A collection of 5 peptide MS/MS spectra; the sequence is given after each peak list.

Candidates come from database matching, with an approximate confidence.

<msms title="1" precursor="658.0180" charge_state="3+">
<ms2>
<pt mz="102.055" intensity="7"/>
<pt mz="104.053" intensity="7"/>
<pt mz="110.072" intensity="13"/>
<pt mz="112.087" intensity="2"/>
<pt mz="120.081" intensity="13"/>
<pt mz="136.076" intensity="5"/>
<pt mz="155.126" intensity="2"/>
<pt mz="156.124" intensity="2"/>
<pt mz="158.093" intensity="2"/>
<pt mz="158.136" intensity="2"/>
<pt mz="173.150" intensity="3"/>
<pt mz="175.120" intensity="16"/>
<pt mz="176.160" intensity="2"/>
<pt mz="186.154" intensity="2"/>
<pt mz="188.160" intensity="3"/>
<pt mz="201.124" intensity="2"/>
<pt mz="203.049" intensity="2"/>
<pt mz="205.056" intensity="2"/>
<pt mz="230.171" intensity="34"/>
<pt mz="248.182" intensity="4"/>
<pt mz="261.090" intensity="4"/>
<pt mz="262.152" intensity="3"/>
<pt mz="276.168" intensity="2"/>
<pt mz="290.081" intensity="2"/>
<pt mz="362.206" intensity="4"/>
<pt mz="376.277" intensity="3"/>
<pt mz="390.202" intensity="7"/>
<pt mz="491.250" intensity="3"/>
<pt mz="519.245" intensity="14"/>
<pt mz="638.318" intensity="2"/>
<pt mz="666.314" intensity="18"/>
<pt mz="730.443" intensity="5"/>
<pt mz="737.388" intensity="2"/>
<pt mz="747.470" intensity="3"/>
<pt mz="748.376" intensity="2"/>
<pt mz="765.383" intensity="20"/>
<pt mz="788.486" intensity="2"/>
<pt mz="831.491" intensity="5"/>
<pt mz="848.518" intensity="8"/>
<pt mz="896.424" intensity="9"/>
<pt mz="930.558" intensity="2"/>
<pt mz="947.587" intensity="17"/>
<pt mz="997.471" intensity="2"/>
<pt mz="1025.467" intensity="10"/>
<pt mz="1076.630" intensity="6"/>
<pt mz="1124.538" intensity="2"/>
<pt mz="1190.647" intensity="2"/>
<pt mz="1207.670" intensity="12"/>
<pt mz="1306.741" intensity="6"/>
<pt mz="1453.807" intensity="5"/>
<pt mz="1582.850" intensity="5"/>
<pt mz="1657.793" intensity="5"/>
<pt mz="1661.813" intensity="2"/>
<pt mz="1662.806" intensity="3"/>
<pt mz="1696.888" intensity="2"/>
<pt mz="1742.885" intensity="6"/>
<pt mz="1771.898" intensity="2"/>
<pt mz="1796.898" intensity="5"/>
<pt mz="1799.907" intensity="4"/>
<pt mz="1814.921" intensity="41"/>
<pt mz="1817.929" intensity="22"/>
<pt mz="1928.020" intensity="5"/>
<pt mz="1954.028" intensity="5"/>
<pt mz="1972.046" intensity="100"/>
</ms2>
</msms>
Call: [TMT6plex]-C[Carbamidomethyl]EFVMEVTNK[TMT6plex]TR
Certainty: firm
Theoretical neutral mass: 1971.0323 Da; Mass error: -0.1 ppm
Peaks accounted for: prec = 1972.046, cleaved tag = 230.171, b4 = 765.383, b3 = 666.314, y6 = 947.587, y1 = 175.120, b2 = 519.245, immonium F = 120.081, y8 = 1207.670, b6 = 1025.467, b5 = 896.424, y5 = 848.518, immonium E = 102.055, immonium M = 104.053, b1 = 390.202, y7 = 1076.630, y9 = 1306.741, y10 = 1453.807, y11 = 1582.850, y5-NH3 = 831.491, y4-NH3 = 730.443, a1 = 362.206, internal ME = 261.090, y4 = 747.470, a2 = 491.250, a3 = 638.318, immonium R-NH3 = 112.087, internal VT = 201.124, a4 = 737.388, y2 = 276.168, y6-NH3 = 930.558, y1-NH3 = 158.093, b10 = 1696.888, b7 = 1124.538, a6 = 997.471, y8-NH3 = 1190.647

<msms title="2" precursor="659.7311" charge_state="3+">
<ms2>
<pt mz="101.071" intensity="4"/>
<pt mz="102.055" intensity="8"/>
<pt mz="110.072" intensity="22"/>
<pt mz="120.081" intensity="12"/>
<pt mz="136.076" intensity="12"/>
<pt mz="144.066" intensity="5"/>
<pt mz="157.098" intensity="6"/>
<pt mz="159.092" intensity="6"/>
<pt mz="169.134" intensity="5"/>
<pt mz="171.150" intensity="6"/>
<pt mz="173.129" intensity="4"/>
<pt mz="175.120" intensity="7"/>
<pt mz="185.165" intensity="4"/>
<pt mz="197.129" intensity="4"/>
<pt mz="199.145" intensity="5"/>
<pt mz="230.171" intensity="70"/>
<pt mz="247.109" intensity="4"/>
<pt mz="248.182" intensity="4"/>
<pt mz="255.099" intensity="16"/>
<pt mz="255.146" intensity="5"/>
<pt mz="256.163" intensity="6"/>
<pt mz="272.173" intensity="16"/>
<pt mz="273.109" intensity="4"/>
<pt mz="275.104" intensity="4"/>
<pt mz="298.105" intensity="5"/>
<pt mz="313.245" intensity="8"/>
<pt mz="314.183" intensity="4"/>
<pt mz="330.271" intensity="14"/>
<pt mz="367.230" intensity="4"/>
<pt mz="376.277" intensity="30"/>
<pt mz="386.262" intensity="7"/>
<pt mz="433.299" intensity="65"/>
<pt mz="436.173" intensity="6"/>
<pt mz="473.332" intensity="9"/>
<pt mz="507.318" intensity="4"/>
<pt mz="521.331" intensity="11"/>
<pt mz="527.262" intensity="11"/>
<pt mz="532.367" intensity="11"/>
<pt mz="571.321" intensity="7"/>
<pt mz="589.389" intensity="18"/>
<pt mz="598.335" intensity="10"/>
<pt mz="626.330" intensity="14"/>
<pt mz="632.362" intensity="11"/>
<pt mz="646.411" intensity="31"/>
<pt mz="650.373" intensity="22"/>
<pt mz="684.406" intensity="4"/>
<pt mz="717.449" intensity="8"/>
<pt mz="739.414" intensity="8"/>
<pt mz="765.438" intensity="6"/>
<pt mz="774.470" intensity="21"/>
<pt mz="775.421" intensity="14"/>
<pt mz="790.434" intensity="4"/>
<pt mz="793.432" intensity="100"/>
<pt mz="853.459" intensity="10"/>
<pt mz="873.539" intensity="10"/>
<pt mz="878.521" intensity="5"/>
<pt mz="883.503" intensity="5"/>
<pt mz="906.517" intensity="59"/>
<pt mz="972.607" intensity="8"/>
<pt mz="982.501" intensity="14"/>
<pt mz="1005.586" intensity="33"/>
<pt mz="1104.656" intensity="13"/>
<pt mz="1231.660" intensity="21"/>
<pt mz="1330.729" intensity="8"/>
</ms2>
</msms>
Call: [Acetyl]-TEYK[TMT6plex]LVVVGAGGVGK[TMT6plex]
Certainty: firm
Theoretical neutral mass: 1976.1712 Da; Mass error: +0.1 ppm
Peaks accounted for: b4 = 793.432, cleaved tag = 230.171, y2 = 433.299, b5 = 906.517, b6 = 1005.586, y5 = 646.411, y1 = 376.277, internal EYK[TMT6plex] = 650.373, y7 = 774.470, y4 = 589.389, b2-H2O = 255.099, b4-H2O = 775.421, b7 = 1104.656, immonium Y = 136.076, internal EYK[TMT6plex]-H2O = 632.362, internal YK[TMT6plex] = 521.331, y3 = 532.367, y8 = 873.539, y6 = 717.449, y9 = 972.607, immonium E = 102.055, internal VV-CO = 171.150, internal VG = 157.098, b3 = 436.173, a4 = 765.438, b1 = 144.066, a5 = 878.521, internal VV = 199.145, b2 = 273.109

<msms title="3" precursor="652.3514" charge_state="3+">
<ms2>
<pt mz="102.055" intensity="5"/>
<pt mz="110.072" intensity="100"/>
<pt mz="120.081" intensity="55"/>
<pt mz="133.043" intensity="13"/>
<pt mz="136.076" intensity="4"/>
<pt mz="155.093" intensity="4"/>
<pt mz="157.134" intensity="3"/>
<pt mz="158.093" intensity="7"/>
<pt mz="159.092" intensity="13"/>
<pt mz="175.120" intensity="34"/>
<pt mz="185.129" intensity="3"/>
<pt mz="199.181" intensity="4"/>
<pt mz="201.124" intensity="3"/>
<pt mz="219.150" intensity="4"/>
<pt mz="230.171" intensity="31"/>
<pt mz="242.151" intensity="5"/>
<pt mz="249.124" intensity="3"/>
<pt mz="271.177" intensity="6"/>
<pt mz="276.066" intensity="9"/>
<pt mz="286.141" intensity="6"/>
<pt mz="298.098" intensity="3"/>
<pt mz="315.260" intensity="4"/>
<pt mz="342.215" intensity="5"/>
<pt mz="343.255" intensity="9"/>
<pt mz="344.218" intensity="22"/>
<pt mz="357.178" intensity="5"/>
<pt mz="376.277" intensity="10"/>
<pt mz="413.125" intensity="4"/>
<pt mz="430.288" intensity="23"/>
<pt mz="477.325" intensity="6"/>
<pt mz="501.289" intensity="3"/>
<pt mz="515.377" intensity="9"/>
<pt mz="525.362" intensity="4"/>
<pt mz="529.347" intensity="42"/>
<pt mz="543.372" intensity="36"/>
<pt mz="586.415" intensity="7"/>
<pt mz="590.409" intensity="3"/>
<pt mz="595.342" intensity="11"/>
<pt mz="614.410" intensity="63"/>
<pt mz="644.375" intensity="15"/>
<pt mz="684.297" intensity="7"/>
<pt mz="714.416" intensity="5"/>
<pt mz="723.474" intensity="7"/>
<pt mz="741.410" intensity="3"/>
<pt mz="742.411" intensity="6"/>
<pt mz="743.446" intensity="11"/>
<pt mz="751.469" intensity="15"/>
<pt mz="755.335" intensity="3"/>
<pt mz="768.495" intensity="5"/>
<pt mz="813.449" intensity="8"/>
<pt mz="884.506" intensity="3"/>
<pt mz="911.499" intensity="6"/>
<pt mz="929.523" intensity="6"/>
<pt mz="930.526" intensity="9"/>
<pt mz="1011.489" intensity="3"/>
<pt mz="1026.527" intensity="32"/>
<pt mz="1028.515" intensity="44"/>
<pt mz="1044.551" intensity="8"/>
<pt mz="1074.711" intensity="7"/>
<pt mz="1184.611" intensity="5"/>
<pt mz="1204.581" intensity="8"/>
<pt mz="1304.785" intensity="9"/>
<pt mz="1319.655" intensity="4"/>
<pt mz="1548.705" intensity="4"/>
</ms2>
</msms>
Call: [TMT6plex]-LSLAHC[Carbamidomethyl]DWVDGLALR
Certainty: firm
Theoretical neutral mass: 1954.0298 Da; Mass error: +1.3 ppm
Peaks accounted for: immonium H = 110.072, b4 = 614.410, y5 = 529.347, b3 = 543.372, y1 = 175.120, b7 = 1026.527, cleaved tag = 230.171, b2 = 430.288, b5 = 751.469, y6 = 644.375, immonium W = 159.092, immonium C(cam) = 133.043, y7 = 743.446, a3 = 515.377, b1 = 343.255, internal C[Carbamidomethyl]D = 276.066, y10 = 1204.581, y9 = 1044.551, y1-NH3 = 158.093, a4 = 586.415, a5 = 723.474, y8 = 929.523, internal DGL = 286.141, y2-NH3 = 271.177, b6 = 911.499, internal DGLA = 357.178, y3-NH3 = 342.215, internal GLA = 242.151, a1 = 315.260, internal HC[Carbamidomethyl]D = 413.125, b3-H2O = 525.362, internal HC[Carbamidomethyl] = 298.098, internal SL = 201.124, internal LA = 185.129, internal LA-CO = 157.134

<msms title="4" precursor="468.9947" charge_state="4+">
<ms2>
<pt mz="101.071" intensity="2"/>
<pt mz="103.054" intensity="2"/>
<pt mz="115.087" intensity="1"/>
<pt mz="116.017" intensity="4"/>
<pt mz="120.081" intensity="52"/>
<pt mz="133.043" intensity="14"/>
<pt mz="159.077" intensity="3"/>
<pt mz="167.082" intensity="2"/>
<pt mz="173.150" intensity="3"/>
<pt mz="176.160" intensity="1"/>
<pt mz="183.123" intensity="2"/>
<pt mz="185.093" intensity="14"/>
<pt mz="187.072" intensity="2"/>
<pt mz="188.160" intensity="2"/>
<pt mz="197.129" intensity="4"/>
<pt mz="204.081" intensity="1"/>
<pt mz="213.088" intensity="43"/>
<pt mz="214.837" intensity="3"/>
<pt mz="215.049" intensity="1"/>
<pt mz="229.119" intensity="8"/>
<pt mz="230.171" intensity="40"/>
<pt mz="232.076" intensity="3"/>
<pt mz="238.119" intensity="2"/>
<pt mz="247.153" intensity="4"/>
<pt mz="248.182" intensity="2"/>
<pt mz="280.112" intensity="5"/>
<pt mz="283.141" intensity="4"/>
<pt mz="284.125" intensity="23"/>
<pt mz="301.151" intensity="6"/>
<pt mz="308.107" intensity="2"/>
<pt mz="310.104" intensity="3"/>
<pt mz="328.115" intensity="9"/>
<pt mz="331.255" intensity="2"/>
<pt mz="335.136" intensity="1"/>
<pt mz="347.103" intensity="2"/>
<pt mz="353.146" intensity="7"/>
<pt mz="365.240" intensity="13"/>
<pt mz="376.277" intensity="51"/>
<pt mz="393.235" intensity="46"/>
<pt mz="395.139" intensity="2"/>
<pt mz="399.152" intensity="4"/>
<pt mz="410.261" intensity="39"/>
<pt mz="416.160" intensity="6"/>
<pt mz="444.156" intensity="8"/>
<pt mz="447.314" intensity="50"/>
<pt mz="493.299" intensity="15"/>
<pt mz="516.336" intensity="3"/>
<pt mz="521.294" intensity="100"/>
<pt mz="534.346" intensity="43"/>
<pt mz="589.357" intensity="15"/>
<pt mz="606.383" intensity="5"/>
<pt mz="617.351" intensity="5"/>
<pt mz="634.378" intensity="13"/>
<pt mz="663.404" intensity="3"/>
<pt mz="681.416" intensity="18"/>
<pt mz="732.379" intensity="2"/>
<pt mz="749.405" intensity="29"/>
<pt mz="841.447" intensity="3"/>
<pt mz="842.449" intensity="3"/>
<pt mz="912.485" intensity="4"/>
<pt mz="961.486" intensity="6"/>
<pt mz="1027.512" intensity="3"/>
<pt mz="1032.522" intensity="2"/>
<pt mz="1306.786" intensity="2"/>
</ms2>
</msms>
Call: [TMT6plex]-YQIDPDAC[Carbamidomethyl]FSAK[TMT6plex]
Certainty: firm
Theoretical neutral mass: 1871.9493 Da; Mass error: +0.2 ppm
Peaks accounted for: b2 = 521.294, immonium F = 120.081, y1 = 376.277, y2 = 447.314, b1 = 393.235, y3 = 534.346, internal DP = 213.088, cleaved tag = 230.171, b4 = 749.405, internal PDA = 284.125, y4 = 681.416, a2 = 493.299, internal DP-CO = 185.093, immonium C(cam) = 133.043, a1 = 365.240, b3 = 634.378, internal DPD = 328.115, internal ID = 229.119, internal PDAC[Carbamidomethyl] = 444.156, b6 = 961.486, internal C[Carbamidomethyl]F-CO = 280.112, b3-NH3 = 617.351, a3 = 606.383, y6 = 912.485, internal DPDA = 399.152, y7 = 1027.512, internal AC[Carbamidomethyl] = 232.076, y3-H2O = 516.336, y4-H2O = 663.404, y5 = 841.447, internal SA = 159.077, internal DAC[Carbamidomethyl] = 347.103, immonium Q = 101.071, b7 = 1032.522, internal C[Carbamidomethyl]F = 308.107, internal C[Carbamidomethyl]FS = 395.139, b4-NH3 = 732.379, internal DA = 187.072, internal AC[Carbamidomethyl]-CO = 204.081

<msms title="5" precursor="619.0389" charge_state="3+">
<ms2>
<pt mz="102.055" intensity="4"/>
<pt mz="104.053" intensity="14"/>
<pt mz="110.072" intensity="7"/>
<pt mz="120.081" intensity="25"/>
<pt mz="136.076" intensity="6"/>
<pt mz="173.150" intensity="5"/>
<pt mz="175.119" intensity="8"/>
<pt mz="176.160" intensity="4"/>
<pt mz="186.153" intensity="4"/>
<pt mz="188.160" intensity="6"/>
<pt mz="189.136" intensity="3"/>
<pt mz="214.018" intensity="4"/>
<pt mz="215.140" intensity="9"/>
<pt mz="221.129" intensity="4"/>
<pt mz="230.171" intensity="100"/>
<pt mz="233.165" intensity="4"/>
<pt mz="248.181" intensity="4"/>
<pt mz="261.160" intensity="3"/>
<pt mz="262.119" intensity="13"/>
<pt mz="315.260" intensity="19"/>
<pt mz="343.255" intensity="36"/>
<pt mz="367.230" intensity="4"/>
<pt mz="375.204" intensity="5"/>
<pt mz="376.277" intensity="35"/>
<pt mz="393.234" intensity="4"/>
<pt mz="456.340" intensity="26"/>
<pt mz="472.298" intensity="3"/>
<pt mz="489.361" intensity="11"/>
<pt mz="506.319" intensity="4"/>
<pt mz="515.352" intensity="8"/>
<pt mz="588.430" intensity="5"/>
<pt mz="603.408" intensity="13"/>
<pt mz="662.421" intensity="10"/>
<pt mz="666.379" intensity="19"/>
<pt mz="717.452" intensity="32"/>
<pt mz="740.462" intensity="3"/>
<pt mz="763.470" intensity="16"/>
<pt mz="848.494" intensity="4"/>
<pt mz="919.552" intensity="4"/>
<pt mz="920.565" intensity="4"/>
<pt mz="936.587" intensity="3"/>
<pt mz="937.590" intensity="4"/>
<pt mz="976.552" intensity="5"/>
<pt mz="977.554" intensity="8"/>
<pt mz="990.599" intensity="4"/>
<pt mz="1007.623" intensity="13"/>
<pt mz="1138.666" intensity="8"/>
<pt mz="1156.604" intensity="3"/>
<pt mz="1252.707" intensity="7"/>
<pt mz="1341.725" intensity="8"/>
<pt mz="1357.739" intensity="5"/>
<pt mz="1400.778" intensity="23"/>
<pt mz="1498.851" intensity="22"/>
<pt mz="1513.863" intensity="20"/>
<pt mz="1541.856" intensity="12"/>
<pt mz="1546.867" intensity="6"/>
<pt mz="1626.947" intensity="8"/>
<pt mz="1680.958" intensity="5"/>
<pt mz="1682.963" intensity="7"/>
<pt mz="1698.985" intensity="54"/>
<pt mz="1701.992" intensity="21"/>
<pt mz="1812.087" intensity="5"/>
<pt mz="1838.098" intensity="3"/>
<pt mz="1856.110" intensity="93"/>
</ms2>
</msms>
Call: [TMT6plex]-LLFNMAGVTFRK[TMT6plex]
Certainty: firm
Theoretical neutral mass: 1854.0955 Da; Mass error: -0.4 ppm
Peaks accounted for: cleaved tag = 230.171, b1 = 343.255, y1 = 376.277, b4 = 717.452, b2 = 456.340, immonium F = 120.081, a1 = 315.260, y4-NH3 = 763.470, immonium M = 104.053, y7 = 1007.623, b3 = 603.408, y3-NH3 = 662.421, y2-NH3 = 515.352, y8 = 1138.666, y9 = 1252.707, b7 = 976.552, internal LFN = 375.204, y7-NH3 = 990.599, y6-NH3 = 919.552, b5 = 848.494, y6 = 936.587

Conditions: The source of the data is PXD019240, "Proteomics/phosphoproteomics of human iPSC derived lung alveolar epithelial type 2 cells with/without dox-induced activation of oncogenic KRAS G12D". Sample organism: Homo sapiens. The enzyme used for digestion was trypsin. Instrument = Q Exactive HF-X. The software merged each recognised isotope cluster into one peak at charge 1.